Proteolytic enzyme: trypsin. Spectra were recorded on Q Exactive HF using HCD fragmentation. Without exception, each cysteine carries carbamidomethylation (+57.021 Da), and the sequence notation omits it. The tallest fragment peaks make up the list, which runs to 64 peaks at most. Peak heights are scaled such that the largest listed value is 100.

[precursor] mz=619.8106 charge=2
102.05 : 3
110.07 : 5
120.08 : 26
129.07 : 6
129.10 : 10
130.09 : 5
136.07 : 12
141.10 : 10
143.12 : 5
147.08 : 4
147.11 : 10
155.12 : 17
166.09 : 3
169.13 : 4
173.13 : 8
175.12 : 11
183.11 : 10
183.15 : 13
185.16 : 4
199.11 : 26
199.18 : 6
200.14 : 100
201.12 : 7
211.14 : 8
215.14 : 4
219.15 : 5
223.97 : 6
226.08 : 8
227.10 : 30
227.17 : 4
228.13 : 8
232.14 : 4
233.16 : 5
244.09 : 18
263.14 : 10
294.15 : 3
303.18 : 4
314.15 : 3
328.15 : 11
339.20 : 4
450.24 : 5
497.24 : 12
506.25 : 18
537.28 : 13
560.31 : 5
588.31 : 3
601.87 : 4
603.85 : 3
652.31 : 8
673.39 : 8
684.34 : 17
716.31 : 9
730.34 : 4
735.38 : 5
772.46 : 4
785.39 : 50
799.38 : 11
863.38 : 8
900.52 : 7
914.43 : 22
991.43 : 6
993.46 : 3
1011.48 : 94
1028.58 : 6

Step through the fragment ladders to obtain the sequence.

Neutral mass 1237.607 Da (precursor m/z 619.8106, 2+).

y ladder, starting at 19.018 for water plus a proton, read from the C-terminus:
y1 175.12: +156.10 = R
y2 232.14: +57.02 = G
y3 303.18: +71.04 = A
y4 450.24: +147.06 = F
y5 537.28: +87.04 = S
y6 684.34: +147.06 = F
y7 785.39: +101.05 = T
y8 914.43: +129.04 = E
y9 1011.48: +97.05 = P
Delta mass, final y ion to intact peptide (MH+): 227.13 = a gap consistent with A + R, or L/I + N, or Q + V

These steps get as far as [227.13]PETFSFAGR, leaving the gaps open.

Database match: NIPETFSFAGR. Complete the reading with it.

The gap of 227.13 is NI, calculated 227.127.
Whole peptide: calculated 1237.609 Da, measured 1237.607.

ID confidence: very strong
Peak annotations: 102.05 = imm. E, 120.08 = imm. F, 129.07 = internal-AG, 175.12 = y1, 183.15 = internal-IP-CO, 199.11 = internal-PE-CO, 200.14 = a2, 211.14 = internal-IP, 227.10 = internal-PE, 228.13 = b2, 232.14 = y2, 303.18 = y3, 328.15 = internal-PET, 450.24 = y4, 497.24 = y9-H2O++, 506.25 = y9++, 537.28 = y5, 684.34 = y6, 785.39 = y7, 914.43 = y8, 1011.48 = y9